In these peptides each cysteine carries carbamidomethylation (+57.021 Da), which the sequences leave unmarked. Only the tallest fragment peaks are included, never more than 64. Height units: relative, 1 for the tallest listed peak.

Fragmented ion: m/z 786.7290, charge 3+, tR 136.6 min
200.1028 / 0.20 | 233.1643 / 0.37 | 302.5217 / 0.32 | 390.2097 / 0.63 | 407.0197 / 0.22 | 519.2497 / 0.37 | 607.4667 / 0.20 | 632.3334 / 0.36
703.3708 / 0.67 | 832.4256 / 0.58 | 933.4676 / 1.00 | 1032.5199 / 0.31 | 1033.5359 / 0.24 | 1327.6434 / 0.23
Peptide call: FIDSWHDLLAQVTEALESQR
Estimated confidence: 0.90
Theoretical neutral mass: 2357.1652 Da
Explained intensity: 79%
Measured neutral mass: 2357.165 Da
Fragment ions: {"200.1028": "internal-AQ", "233.1643": "a2", "390.2097": "y3", "519.2497": "y4", "632.3334": "y5", "703.3708": "y6", "832.4256": "y7", "933.4676": "y8", "1032.5199": "y9"}

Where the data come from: Sampled organism(s): Microbacterium sp. Conditions of this sample: strain: HG3. Digestion protease: trypsin. Acquired on Q Exactive HF.